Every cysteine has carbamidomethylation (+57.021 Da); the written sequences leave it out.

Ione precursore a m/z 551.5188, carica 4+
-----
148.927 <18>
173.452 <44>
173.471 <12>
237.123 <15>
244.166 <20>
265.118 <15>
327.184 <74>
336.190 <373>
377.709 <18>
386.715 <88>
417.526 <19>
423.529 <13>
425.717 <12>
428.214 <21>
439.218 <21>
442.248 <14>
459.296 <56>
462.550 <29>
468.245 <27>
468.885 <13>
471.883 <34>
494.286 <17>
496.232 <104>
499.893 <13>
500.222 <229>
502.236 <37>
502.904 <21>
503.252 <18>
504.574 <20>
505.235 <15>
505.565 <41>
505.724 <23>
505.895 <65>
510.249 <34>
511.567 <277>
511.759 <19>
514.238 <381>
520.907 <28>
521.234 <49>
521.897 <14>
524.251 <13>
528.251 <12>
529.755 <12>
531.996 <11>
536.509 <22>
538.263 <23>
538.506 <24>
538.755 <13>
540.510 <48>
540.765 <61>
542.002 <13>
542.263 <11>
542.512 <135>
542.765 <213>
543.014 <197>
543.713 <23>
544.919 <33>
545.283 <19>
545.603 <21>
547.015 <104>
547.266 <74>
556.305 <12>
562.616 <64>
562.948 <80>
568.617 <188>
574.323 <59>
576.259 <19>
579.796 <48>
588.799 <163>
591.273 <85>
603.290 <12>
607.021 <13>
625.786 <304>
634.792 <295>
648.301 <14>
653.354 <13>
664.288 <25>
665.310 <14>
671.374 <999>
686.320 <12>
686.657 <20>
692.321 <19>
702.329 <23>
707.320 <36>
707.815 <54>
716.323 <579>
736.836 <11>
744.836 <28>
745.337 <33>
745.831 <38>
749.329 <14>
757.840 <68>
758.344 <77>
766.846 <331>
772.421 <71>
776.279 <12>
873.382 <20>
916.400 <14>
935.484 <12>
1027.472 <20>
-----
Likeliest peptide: (carb)-GRQDAGRQDPGSYTPDSKPK (85%)
Mods: carbamylation on the N-terminus | Matched intensity: 72% | Backbone bonds with an ion: 11 of 19 | Precursor neutral mass: 2202.046 Da | Order taken from the database: G1-D4, A5-D9, P10-G11
Interpreted peaks: int. YT-CO at 237.123, y2 at 244.166, int. YT at 265.118, y6-H2O 2+ at 327.184, y6 2+ at 336.190, y7-H2O 2+ at 377.709, y7 2+ at 386.715, b12 3+ at 423.529, int. PDSK at 428.214, y4 at 459.296, y8 2+ at 468.245, b4 at 500.222, y9-NH3 2+ at 503.252, b9-H2O 2+ at 505.235, b9-NH3 2+ at 505.724, b14 3+ at 511.567, y9 2+ at 511.759, b9 2+ at 514.238, parent-H2O 4+ at 547.015, parent-NH3 4+ at 547.266, y5-H2O at 556.305, y16 3+ at 568.617, y5 at 574.323, y11-H2O 2+ at 579.796, y11 2+ at 588.799, b11 2+ at 591.273, b12-H2O 2+ at 625.786, b12 2+ at 634.792, y6 at 671.374, b19 3+ at 686.320, b19 3+ isotope at 686.657, b13-H2O 2+ at 707.320, b13-NH3 2+ at 707.815, b13 2+ at 716.323, b14-H2O 2+ at 757.840, b14-H2O 2+ isotope at 758.344, b14 2+ at 766.846, y7 at 772.421, b17 2+ at 916.400, y8 at 935.484, b9 at 1027.472

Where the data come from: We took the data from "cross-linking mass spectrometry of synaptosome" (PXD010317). The biological material was derived from Mus musculus. Cross-linking mass spectrometry with the MS-cleavable cross-linker DSSO was used to map protein-protein interactions and complex architecture in synaptosome and microsome fractions from mouse hippocampus and cerebellum. Each preparation was fractionated by strong cation exchange and the later, higher-charged fractions were analysed by LC-MS. Conditions of this sample: run type: fraction series; strain: C57BL/6; material: cerebellum; extract: synaptosome fraction; treatment: DSSO cross-linking; fraction: SCX fraction 18. The proteins underwent trypsin digestion. Note that the data were acquired on LTQ Orbitrap Elite with CID fragmentation.